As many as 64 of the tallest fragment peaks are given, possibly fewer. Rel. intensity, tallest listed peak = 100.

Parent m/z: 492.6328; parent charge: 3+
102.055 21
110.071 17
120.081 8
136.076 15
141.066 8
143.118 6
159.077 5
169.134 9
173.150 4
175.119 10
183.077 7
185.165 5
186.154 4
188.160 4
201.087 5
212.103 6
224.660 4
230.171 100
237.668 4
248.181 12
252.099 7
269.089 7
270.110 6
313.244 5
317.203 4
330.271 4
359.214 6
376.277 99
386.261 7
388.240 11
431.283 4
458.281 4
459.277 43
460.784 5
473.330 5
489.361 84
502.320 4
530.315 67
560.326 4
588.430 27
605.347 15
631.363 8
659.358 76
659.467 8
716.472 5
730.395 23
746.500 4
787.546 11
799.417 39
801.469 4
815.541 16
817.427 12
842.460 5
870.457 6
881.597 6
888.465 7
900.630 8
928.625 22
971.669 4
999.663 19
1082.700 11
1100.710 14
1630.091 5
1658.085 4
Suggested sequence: (+229.16)-SAAAEASAVLK(+229.16)
Certainty: 99%
Modified residues: a TMT 6/10/11-plex tag on the N-terminus and a TMT 6/10/11-plex tag on K11 | Mass error: +0.3 ppm | Cleavages seen: 10 of 10 | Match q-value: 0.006 | From protein: Alanine aminotransferase 2 (GPT2, Q8TD30) | Position in protein: 26-36 | Taxon: Homo sapiens | Order taken from the database: none
Ions assigned: {"102.055": "immonium E", "141.066": "internal AS-H2O", "159.077": "internal AS", "183.077": "internal AE-H2O", "201.087": "internal AE", "230.171": "whole tag", "317.203": "b1", "376.277": "y1", "388.240": "b2", "431.283": "a3", "459.277": "b3", "489.361": "y2", "502.320": "a4", "530.315": "b4", "588.430": "y3", "631.363": "a5", "659.358": "b5", "659.467": "y4", "730.395": "b6", "746.500": "y5", "799.417": "b7-H2O", "817.427": "b7", "870.457": "b8-H2O", "888.465": "b8"}

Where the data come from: Species: Homo sapiens. Sample details: strain: iPSC line with NKX2-1 GFP and SFTPC tdTomato reporters; material: iPSC-derived alveolar epithelial type 2 cells; genotype: doxycycline-inducible KRAS G12D in AAVS1; extract: whole proteome; tmt mix: doxycycline vs vehicle. Proteolysis was carried out with trypsin. MS instrument: Q Exactive HF-X. The software merged each recognised isotope cluster into one peak at charge 1.